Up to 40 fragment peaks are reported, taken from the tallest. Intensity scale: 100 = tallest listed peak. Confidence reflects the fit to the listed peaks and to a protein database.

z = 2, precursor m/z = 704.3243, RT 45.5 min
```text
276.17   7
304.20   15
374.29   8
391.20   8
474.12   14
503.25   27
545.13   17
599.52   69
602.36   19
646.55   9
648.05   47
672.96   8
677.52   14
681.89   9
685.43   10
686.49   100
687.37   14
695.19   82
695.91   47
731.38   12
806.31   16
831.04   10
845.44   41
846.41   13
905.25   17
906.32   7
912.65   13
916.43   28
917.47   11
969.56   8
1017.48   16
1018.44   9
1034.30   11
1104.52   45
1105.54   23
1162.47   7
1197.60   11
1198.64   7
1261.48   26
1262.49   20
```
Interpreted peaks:
- 374.29: y3 +QVK
- 503.25: y4 +E
- 602.36: y5 +V
- 731.38: y6 +E
- 845.44: y7 +N
- 916.43: y8 +A
- 1017.48: y9 +T
- 1104.52: y10 +S
- 304.20: b2 +[+57.0215]-MD
- 391.20: b3 +S
- 806.31: b7
- 905.25: b8 +V
- 1034.30: b9 +E
- 1162.47: b10 +Q
- 1261.48: b11 +V
- 474.12: b4-18
- 545.13: b5-18
- 276.17: a2
- 695.19: p-18(2+)
- 846.41: y7 M+1
- 906.32: b8 M+1
- 917.47: y8 M+1
- 1018.44: y9 M+1
- 1105.54: y10 M+1
- 1262.49: b11 M+1
Top candidate: [+57.0215]-MDSTANEVEQVK
Posterior probability: 70%
Neutral mass: 1406.634 Da

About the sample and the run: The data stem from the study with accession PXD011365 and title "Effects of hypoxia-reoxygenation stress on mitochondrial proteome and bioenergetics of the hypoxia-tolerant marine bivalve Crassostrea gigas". This one is from Magallana gigas. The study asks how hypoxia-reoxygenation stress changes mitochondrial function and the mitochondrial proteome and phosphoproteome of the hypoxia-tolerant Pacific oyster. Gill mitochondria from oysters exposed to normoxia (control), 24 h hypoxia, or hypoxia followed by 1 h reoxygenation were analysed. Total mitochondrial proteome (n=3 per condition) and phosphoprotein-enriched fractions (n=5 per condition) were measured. The protein sample was treated with trypsin for digestion. Precursors were fragmented using CID. The fragment scans are low resolution (about ±0.5 m/z).